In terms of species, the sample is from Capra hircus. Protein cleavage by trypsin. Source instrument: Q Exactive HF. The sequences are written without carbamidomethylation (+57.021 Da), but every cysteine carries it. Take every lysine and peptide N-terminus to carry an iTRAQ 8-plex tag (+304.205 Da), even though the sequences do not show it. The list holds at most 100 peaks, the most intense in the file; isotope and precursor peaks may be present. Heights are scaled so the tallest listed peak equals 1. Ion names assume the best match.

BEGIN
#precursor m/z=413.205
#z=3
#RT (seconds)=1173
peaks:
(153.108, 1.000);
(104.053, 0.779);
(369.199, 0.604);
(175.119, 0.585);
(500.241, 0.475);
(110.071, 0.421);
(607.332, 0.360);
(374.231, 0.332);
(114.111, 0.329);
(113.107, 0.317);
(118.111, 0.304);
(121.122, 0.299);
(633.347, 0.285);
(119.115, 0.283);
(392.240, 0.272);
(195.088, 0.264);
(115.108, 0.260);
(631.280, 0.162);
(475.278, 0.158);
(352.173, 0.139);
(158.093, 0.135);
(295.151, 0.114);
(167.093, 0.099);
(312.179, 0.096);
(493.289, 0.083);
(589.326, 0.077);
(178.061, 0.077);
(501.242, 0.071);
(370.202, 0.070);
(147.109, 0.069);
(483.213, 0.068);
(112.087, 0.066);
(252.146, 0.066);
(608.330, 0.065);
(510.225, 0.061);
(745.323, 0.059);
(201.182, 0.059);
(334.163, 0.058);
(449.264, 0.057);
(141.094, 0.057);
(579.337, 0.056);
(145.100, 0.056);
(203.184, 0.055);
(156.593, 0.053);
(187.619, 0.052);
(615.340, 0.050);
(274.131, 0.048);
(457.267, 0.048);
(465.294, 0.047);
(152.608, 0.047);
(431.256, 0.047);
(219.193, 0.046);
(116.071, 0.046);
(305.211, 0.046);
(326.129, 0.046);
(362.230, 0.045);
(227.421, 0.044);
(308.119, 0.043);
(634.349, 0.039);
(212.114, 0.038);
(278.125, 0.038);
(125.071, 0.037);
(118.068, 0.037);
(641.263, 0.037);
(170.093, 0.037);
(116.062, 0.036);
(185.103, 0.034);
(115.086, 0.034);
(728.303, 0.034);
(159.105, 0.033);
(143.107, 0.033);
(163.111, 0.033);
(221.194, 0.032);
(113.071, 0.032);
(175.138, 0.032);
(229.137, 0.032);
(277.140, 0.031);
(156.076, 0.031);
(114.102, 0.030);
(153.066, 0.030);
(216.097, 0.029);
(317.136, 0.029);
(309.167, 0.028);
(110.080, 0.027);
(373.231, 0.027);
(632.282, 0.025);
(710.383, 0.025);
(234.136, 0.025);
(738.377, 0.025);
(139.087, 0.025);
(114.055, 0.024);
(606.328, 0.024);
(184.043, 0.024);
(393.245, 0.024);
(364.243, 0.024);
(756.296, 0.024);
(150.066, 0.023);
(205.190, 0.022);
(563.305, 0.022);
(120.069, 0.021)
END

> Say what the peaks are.
175.119 y1 +R; 312.179 y2 +H; 156.593 y2^2; 369.199 y3 +G; 185.103 y3^2; 500.241 y4 +M; 631.280 y5 +M; 745.323 y6 +N; 392.240 b1 +S; 493.289 b2 +T; 607.332 b3 +N; 738.377 b4 +M; 158.093 y1-NH3; 295.151 y2-NH3; 352.173 y3-NH3; 483.213 y4-NH3; 728.303 y6-NH3; 475.278 b2-H2O; 589.326 b3-H2O; 465.294 a2; 579.337 a3; 710.383 a4; 167.093 internal-GH-CO; 195.088 internal-GH; 216.097 internal-TN; 326.129 internal-MGH; 104.053 imm. M; 110.071 imm. H; 112.087 imm. R-NH3; 305.211 whole tag; 113.107 reporter ion; 114.102 reporter ion; 114.111 reporter ion; 115.108 reporter ion; 118.111 reporter ion; 119.115 reporter ion; 121.122 reporter ion; 370.202 y3 iso1; 393.245 b1 iso1; 501.242 y4 iso1; 608.330 b3 iso1; 632.282 y5 iso1

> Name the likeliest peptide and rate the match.
STNMMGHR
Confidence: confident
Alternative assignments: none

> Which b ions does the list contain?
b1, b2, b3 and b4.

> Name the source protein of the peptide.
Translocation protein SEC62 (SEC62, A0A452FE89), residues 40 to 47.

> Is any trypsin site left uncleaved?
Zero missed sites.

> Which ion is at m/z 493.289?
Peak at m/z 493.289, assigned b2: the first 2 residues (ST), charge 1+.